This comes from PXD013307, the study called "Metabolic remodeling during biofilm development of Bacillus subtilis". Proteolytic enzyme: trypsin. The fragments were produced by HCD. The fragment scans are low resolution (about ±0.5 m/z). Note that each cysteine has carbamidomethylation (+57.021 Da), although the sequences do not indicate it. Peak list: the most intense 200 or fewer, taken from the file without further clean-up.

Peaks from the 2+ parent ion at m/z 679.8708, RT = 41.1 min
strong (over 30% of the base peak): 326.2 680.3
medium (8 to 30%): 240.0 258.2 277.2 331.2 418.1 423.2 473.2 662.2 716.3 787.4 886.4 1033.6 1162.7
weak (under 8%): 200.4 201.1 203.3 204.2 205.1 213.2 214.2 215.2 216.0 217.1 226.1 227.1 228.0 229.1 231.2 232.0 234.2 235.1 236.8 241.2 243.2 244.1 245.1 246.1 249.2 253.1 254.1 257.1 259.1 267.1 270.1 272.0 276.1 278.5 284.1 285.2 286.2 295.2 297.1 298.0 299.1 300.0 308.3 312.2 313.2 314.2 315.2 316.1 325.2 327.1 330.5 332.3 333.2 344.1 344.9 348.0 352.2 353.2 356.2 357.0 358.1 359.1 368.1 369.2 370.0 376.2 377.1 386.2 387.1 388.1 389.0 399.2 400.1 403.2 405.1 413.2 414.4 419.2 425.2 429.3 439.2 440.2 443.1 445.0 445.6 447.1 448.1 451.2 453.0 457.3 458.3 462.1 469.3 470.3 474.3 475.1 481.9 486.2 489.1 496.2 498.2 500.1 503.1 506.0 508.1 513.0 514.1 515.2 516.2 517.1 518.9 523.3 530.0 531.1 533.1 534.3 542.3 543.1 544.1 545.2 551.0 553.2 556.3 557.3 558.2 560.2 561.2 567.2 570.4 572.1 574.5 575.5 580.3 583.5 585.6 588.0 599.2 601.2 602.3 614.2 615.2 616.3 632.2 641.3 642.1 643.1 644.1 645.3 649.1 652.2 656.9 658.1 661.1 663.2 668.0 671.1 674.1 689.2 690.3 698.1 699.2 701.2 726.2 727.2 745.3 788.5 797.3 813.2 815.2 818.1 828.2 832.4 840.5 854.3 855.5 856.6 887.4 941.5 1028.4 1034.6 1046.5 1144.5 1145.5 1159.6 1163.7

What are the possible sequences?
- PVEFVANALSPSK 99%

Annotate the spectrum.
326.2 -> b3, 331.2 -> y3, 787.4 -> y8, 418.1 -> y4, 1162.7 -> y11, 473.2 -> b4, 1033.6 -> y10, 886.4 -> y9, 716.3 -> y7, 1163.7 -> y11 13C, 234.2 -> y2, 602.3 -> y6, 788.5 -> y8 13C, 1034.6 -> y10 13C, 887.4 -> y9 13C, 419.2 -> y4 13C, 298.0 -> a3, 572.1 -> b5, 671.1 -> prec-H2O^2, 941.5 -> b9, 474.3 -> b4 13C

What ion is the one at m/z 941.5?
m/z: 941.5 | Ion: b9 | Description: the first 9 residues (PVEFVANAL), charge 1+

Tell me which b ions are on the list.
b3, b4, b5 and b9.